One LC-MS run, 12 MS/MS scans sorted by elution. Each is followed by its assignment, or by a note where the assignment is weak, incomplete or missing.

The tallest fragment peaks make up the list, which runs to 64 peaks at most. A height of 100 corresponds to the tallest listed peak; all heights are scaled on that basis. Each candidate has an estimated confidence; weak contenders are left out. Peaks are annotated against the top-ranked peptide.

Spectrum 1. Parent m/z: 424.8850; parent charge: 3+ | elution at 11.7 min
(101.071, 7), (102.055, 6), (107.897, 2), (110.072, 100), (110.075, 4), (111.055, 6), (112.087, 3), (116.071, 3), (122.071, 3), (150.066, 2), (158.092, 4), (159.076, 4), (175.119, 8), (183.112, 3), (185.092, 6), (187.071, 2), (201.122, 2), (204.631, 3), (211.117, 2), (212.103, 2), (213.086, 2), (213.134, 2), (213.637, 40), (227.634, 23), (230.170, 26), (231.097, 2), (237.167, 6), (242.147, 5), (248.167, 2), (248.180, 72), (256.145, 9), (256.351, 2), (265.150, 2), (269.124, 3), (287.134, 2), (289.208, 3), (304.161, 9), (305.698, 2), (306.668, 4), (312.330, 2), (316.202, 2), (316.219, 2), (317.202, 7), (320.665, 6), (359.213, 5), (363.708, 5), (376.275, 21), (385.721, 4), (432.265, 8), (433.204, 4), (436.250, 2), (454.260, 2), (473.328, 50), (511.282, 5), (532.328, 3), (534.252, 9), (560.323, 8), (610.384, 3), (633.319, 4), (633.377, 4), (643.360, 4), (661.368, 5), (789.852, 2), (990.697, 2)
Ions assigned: {"y1": 175.119, "y2": 304.161, "y3": 433.204, "y4": 534.252, "y5": 633.319, "b1": 317.202, "b2": 454.260, "b2²⁺": 227.634, "b3": 511.282, "b3²⁺": 256.145, "b4²⁺": 320.665, "y1-NH3": 158.092, "y2-NH3": 287.134, "b2-H2O": 436.250, "a1": 289.208, "imm E": 102.055, "imm H": 110.072, "imm R-NH3": 112.087, "whole tag": 230.170}
ID: (tmt)-SHGEVTEER
Conf.: 0.99
Alternative assignments: nothing close

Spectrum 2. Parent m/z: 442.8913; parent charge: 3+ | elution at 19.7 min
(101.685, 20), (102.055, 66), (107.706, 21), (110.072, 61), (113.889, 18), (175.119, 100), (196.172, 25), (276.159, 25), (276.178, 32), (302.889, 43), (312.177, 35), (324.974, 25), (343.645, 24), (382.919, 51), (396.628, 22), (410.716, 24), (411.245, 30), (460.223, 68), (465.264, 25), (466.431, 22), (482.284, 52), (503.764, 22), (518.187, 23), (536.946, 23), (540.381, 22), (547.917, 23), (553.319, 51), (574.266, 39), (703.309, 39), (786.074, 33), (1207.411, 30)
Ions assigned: {"y1": 175.119, "y2": 312.177, "y3": 411.245, "y4": 482.284, "y5": 553.319, "b2": 460.223, "b3": 574.266, "b4": 703.309, "imm E": 102.055, "imm H": 110.072}
ID: (tmt)-DDNEAAAVHR
Conf.: 0.99
Alternative assignments: nothing close

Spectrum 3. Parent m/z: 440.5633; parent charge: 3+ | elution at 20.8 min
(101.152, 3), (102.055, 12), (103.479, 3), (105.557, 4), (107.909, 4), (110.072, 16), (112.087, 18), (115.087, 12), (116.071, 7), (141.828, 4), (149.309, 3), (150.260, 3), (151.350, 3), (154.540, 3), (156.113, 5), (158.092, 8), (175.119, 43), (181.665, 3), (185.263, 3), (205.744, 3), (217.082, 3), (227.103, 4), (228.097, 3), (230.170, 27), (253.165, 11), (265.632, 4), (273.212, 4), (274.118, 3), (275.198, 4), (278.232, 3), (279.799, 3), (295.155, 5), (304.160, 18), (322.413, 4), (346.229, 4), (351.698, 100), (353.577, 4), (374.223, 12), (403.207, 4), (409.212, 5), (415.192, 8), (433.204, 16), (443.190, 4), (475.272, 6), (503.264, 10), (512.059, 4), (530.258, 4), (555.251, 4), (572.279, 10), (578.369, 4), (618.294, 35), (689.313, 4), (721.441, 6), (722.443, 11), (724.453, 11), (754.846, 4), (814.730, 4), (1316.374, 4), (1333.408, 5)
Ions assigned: {"y1": 175.119, "y2": 304.160, "y3": 433.204, "y4²⁺": 295.155, "y5²⁺": 351.698, "y6²⁺": 409.212, "b2": 374.223, "b3": 503.264, "b4": 618.294, "y1-NH3": 158.092, "y3-H2O": 415.192, "y4-NH3": 572.279, "a2": 346.229, "a3": 475.272, "internal SE": 217.082, "imm E": 102.055, "imm R-NH3": 112.087, "whole tag": 230.170}
ID: (tmt)-GSEDLREER
Conf.: 0.99
Alternative assignments: nothing close

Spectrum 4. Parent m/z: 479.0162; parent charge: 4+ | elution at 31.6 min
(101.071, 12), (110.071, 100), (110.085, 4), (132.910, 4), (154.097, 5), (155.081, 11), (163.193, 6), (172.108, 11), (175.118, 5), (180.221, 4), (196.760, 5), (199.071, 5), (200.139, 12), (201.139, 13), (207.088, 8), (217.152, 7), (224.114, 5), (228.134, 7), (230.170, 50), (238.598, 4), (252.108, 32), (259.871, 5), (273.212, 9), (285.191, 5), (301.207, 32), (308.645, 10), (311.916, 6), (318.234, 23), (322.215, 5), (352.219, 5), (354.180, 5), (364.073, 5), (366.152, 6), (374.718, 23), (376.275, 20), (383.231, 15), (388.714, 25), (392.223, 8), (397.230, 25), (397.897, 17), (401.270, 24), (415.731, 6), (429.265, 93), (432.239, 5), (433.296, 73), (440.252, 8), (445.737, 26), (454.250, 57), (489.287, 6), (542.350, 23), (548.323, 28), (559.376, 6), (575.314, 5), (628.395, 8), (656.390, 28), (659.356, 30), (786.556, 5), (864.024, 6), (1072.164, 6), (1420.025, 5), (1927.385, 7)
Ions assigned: {"y1": 376.275, "y2": 433.296, "y2²⁺": 217.152, "b1": 301.207, "b2": 429.265, "b3": 542.350, "b4": 656.390, "b5²⁺": 397.230, "b6²⁺": 454.250, "b5-NH3²⁺": 388.714, "b6-NH3²⁺": 445.737, "a1": 273.212, "a2": 401.270, "a4": 628.395, "internal IN-CO": 200.139, "internal NH-CO": 224.114, "internal IN": 228.134, "internal NH": 252.108, "internal NHN": 366.152, "imm Q": 101.071, "imm H": 110.071, "whole tag": 230.170}
ID: (tmt)-AQINHNIAM(ox)QNGK(tmt)
Conf.: 0.90
Alternative assignments: nothing close

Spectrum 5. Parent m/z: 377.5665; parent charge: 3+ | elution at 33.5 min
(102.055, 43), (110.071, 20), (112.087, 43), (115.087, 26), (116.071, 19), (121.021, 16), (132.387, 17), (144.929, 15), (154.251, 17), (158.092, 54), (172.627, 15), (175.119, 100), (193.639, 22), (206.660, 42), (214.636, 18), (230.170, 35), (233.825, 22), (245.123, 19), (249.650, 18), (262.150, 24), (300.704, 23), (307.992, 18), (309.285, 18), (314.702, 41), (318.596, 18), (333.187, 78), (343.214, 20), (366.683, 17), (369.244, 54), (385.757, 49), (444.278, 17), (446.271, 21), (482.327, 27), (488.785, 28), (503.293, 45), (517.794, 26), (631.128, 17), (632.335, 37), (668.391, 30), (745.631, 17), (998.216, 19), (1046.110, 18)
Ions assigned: {"y1": 175.119, "y2": 262.150, "y3": 333.187, "y4": 446.271, "y5": 503.293, "y6": 632.335, "b1²⁺": 193.639, "b3²⁺": 314.702, "b4²⁺": 343.214, "y1-NH3": 158.092, "y2-NH3": 245.123, "y4-H2O²⁺": 214.636, "b2-NH3": 482.327, "b4-NH3": 668.391, "imm E": 102.055, "imm R-NH3": 112.087, "whole tag": 230.170}
ID: (tmt)-RLEGLASR
Conf.: 0.99
Alternative assignments: nothing close

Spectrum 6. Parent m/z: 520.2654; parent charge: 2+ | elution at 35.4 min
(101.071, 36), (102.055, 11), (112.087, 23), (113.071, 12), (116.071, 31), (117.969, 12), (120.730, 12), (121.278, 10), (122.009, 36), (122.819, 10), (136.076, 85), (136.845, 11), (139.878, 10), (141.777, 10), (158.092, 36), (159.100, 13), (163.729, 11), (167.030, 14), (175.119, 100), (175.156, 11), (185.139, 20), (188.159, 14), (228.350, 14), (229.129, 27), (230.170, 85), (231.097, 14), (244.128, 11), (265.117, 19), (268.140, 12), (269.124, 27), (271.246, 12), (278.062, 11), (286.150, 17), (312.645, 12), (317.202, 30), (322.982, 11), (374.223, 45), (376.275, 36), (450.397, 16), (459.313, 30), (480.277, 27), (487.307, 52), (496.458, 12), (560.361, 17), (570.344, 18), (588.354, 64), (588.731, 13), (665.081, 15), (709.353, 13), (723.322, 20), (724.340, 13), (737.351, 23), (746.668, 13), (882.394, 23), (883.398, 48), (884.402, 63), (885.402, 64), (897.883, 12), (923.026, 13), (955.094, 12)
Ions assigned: {"y1": 175.119, "y6": 723.322, "b1": 317.202, "b2": 374.223, "b3": 487.307, "b4": 588.354, "b5": 737.351, "y1-NH3": 158.092, "y2-NH3": 286.150, "b4-H2O": 570.344, "a3": 459.313, "a4": 560.361, "a5": 709.353, "imm Q": 101.071, "imm R-NH3": 112.087, "whole tag": 230.170}
ID: (tmt)-SGLTC(mmts)QR
Conf.: 0.75
Alternative assignments: something unlisted (0.25)

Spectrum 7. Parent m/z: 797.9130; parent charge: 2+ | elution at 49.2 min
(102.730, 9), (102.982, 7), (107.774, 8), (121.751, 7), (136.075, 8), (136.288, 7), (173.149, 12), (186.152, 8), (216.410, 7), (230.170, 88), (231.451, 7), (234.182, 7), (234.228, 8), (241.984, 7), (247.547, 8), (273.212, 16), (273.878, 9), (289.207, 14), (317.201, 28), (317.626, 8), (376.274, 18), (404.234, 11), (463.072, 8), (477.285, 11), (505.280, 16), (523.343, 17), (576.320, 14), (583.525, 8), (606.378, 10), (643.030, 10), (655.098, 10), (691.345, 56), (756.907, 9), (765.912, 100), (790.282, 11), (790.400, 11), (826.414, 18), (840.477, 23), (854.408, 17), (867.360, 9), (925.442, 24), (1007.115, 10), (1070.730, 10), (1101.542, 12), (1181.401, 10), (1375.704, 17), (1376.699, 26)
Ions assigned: {"y1": 376.274, "y2": 523.343, "b1": 317.201, "b2": 404.234, "b3": 505.280, "b4": 576.320, "b5": 691.345, "b6": 854.408, "b7": 925.442, "y3-CH4SO": 606.378, "y5-CH4SO": 840.477, "a1": 289.207, "a3": 477.285, "a6": 826.414, "parent-CH4SO²⁺": 765.912, "imm Y": 136.075, "whole tag": 230.170}
ID: (tmt)-SSTADYAM(ox)FK(tmt)
Conf.: 0.99
Alternative assignments: nothing close

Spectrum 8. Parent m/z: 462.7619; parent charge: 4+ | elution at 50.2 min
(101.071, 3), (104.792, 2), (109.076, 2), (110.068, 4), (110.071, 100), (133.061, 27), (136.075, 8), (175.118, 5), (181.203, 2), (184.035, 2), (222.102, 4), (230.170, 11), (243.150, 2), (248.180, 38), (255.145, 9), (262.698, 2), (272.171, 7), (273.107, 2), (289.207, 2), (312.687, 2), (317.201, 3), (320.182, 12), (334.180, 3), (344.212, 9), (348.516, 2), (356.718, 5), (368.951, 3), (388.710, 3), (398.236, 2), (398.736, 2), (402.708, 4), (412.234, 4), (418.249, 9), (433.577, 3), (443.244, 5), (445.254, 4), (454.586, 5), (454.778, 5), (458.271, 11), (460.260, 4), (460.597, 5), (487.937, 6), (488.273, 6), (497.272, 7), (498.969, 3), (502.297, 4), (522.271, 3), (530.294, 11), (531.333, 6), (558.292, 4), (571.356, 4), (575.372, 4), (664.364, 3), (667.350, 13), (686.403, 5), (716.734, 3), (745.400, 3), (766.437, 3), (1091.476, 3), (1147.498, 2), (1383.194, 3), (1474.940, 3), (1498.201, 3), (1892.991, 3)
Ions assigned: none made
ID: no confident match

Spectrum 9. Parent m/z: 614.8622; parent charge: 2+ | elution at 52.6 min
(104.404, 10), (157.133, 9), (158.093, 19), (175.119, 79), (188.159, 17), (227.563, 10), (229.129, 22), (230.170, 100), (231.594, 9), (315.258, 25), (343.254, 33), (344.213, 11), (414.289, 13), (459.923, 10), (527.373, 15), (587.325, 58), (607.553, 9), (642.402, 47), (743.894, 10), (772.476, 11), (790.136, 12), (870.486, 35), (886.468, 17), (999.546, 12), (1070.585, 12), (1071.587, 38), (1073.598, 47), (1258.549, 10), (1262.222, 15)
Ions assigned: {"y1": 175.119, "y6": 587.325, "y9": 886.468, "b1": 343.254, "b2": 414.289, "b3": 527.373, "b4": 642.402, "b7": 870.486, "y1-NH3": 158.093, "y2-NH3": 229.129, "a1": 315.258, "whole tag": 230.170}
ID: (tmt)-LALDNGGLAR
Conf.: 0.80
Alternative assignments: something unlisted (0.20)

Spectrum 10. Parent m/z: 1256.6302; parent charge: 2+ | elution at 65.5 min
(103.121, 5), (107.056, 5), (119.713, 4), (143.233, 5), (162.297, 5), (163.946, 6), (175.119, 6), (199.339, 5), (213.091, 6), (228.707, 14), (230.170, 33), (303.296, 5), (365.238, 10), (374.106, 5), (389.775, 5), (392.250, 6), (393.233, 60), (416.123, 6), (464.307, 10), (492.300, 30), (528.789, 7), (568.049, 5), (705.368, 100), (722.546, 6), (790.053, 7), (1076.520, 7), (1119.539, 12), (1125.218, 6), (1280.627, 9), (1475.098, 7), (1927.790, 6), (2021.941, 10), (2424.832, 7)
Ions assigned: {"y1": 175.119, "y7": 705.368, "y11": 1119.539, "b1": 393.233, "b2": 492.300, "b11": 1280.627, "a1": 365.238, "a2": 464.307, "whole tag": 230.170}
ID: (tmt)-YVPGTSGSSNTLPTTDPFTGAGR
Conf.: 0.90
Alternative assignments: nothing close

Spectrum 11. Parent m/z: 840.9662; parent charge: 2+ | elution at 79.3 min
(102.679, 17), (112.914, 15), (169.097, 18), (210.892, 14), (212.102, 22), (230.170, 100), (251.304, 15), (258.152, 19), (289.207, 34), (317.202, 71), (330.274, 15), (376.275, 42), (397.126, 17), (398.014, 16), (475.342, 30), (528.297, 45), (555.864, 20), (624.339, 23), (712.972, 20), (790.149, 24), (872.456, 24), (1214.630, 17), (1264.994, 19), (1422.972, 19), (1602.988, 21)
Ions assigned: {"y1": 376.275, "y2": 475.342, "y3": 624.339, "y5": 872.456, "b1": 317.202, "b3": 528.297, "a1": 289.207, "whole tag": 230.170}
ID: (tmt)-SPNPALTFC(mmts)VK(tmt)
Conf.: 0.95
Alternative assignments: nothing close

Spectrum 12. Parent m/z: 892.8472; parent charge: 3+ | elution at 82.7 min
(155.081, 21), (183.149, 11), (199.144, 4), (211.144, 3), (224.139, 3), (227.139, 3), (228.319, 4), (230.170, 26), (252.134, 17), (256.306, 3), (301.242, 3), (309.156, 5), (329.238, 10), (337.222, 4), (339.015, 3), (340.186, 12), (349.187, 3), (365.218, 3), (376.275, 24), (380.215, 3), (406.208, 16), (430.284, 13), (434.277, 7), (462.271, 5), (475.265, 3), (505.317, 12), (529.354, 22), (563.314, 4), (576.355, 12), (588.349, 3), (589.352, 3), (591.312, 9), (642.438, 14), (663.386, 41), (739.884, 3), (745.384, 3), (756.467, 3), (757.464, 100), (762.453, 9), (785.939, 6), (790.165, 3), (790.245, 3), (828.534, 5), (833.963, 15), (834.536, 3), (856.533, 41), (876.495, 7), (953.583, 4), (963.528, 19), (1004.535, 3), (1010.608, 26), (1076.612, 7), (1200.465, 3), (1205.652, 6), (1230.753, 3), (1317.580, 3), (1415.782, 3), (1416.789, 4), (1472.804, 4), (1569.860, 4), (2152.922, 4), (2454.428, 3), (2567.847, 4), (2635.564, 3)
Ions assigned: {"y1": 376.275, "y2": 505.317, "y3": 576.355, "y4": 663.386, "y5": 762.453, "y6": 876.495, "y7": 963.528, "y8": 1076.612, "y9": 1205.652, "y11": 1415.782, "y12": 1472.804, "y13": 1569.860, "y14²⁺": 833.963, "b1": 329.238, "b2": 430.284, "b3": 529.354, "b4": 642.438, "b5": 757.464, "b6": 856.533, "b7": 953.583, "b8": 1010.608, "a1": 301.242, "a6": 828.534, "internal PG": 155.081, "internal PI-CO": 183.149, "internal PI": 211.144, "internal PGP": 252.134, "internal GPPG": 309.156, "internal PIE": 340.186, "internal PGPP": 349.187, "internal PGPI": 365.218, "internal PGPPG": 406.208, "internal PPGPI": 462.271, "internal PPGPIE": 591.312, "whole tag": 230.170, "y11 13C": 1416.789}
ID: (tmt)-VTVLDVPGPPGPIEISNVSAEK(tmt)
Conf.: 0.99
Alternative assignments: nothing close

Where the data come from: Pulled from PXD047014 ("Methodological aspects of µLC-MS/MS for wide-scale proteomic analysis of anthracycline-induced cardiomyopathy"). The analysed material came from Oryctolagus cuniculus. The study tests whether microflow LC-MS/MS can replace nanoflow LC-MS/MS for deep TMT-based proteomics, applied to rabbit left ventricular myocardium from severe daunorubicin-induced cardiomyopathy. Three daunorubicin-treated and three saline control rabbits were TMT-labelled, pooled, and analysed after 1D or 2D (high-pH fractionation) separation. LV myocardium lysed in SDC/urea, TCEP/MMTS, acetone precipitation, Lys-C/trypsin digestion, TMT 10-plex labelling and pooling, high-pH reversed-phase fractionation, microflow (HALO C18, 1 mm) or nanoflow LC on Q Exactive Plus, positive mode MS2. Sample conditions: strain: New Zealand White; material: left ventricular myocardium; tmt channels: daunorubicin-treated and saline control, 3 animals each. Proteolytic enzyme: trypsin. Ion dissociation was performed by HCD.